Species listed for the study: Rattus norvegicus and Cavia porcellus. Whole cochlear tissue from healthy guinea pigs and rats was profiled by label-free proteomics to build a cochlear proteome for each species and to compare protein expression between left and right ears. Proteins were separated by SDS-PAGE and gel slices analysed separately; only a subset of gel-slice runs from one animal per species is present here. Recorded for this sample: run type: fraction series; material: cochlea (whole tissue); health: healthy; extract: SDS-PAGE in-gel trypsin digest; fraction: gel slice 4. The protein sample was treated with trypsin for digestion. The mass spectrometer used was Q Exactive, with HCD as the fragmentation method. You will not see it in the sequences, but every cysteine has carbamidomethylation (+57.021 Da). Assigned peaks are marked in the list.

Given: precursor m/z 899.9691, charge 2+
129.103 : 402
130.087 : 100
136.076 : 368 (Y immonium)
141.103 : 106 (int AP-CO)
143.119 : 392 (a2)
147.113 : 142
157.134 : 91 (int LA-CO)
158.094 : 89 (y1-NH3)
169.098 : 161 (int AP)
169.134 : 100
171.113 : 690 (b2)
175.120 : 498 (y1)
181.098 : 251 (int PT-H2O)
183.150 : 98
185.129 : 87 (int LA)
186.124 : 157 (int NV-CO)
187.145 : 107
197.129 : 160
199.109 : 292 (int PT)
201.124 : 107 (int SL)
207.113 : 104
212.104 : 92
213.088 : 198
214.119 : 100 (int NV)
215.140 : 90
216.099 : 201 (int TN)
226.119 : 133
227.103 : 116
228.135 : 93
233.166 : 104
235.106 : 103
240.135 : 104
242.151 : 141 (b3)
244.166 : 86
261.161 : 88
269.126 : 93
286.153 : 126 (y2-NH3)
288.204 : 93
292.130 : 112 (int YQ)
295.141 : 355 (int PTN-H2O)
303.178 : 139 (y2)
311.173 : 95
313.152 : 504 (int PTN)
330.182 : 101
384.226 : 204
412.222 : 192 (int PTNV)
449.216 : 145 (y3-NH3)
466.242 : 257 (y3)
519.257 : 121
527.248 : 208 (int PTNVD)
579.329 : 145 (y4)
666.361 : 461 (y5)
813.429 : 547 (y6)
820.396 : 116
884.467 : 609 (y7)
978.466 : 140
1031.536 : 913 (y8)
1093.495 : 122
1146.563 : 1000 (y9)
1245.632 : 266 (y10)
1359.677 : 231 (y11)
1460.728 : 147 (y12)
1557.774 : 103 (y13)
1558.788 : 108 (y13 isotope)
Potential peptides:
1. GLAPTNVDFAFSLYQR (0.99)
Formula: C83H123N21O24
Theoretical neutral mass: 1797.9050 Da
Error: +10.4 ppm
Bond coverage: 14 of 15
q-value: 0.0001
Taxon: Cavia porcellus
Precursor neutral mass: 1797.924 Da